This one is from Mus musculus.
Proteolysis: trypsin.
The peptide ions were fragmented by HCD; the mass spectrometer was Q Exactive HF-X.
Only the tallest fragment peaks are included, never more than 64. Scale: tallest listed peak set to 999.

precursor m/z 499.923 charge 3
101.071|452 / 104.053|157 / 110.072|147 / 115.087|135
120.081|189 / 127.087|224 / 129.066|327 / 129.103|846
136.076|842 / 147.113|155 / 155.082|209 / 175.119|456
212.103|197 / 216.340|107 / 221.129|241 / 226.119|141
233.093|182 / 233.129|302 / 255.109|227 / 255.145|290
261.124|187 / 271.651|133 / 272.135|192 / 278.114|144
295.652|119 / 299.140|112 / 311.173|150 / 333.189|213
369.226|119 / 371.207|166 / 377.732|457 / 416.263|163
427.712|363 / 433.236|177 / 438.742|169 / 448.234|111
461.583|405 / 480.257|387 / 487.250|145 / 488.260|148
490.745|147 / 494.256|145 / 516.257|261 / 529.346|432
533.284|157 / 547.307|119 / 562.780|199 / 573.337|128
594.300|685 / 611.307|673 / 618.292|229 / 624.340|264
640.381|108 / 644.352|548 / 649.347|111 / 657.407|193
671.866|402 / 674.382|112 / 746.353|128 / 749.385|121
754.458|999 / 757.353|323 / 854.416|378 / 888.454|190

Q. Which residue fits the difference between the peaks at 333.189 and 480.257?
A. For a gap of 147.068, the match is phenylalanine (F), with residue mass 147.068.

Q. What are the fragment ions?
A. 175.119 = y1 +R; 333.189 = y3 +SA; 480.257 = y4 +F; 594.300 = y5 +N; 854.416 = y7 +PY; 427.712 = y7^2+; 461.583 = y11^3+; 272.135 = b2 +DR; 516.257 = b4 +PF; 644.352 = b5 +K; 371.207 = b6^2+ +P; 255.109 = b2-NH3; 618.292 = b10-NH3^2+; 488.260 = a4; 749.385 = precursor^2+; 120.081 = imm. F; 136.076 = imm. Y

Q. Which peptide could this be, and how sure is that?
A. DRPFKPYNFSAR
Est. probability: 0.99
Probably mixed in: TKEAGMQPQLQIR, 3+, precursor 500.61. Ions: 416.263 = y3; 487.250 = b5; 529.346 = y4; 657.407 = y5; 746.353 = b7; 754.458 = y6